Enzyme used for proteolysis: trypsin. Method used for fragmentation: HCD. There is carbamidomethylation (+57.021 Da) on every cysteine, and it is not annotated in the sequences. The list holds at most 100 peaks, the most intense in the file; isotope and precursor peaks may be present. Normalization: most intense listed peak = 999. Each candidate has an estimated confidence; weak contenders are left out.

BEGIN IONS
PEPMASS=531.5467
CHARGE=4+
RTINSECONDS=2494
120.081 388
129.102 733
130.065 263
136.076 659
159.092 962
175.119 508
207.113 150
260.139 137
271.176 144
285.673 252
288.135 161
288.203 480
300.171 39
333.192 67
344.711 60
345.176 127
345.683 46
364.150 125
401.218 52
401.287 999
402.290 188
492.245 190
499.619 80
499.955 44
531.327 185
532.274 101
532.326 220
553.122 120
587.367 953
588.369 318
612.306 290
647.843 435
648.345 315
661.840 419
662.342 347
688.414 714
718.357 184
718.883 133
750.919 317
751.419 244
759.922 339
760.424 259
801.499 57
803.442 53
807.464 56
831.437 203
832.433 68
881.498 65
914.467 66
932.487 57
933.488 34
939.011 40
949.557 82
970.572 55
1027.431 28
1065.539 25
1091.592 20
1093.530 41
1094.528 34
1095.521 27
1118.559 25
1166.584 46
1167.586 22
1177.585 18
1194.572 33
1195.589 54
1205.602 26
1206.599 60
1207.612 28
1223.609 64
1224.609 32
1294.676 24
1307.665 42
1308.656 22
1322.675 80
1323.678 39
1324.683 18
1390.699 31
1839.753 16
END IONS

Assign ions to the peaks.
175.119 → y1
288.203 → y2
401.287 → y3
587.367 → y4
688.414 → y5
344.711 → y5++
801.499 → y6
759.922 → y12++
345.176 → b3
492.245 → b4
1223.609 → b10
612.306 → b10++
1322.675 → b11
661.840 → b11++
271.176 → y2-NH3
285.673 → y4-NH3++
970.572 → y8-NH3
750.919 → y12-H2O++
807.464 → y13-H2O++
1118.559 → b9-H2O
1205.602 → b10-H2O
1294.676 → a11
260.139 → internal TW-CO
288.135 → internal TW
300.171 → internal WL
364.150 → internal TDF
401.218 → internal LTW
718.357 → internal PYRDSV
120.081 → imm. F
136.076 → imm. Y
159.092 → imm. W
402.290 → y3 M+1
588.369 → y4 M+1
662.342 → b11++ M+1
751.419 → y12-H2O++ M+1
760.424 → y12++ M+1
1224.609 → b10 M+1
1323.678 → b11 M+1
1324.683 → b11 M+2

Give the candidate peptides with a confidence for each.
KTDFIPYRDSVLTWLLR [0.99]

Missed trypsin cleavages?
Missed after K1 and R8; count 2.

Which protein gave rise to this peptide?
Kinesin-like protein KIF1A (KIF1A, Q12756), residues 300 to 316; number of other genes with the same peptide: 1.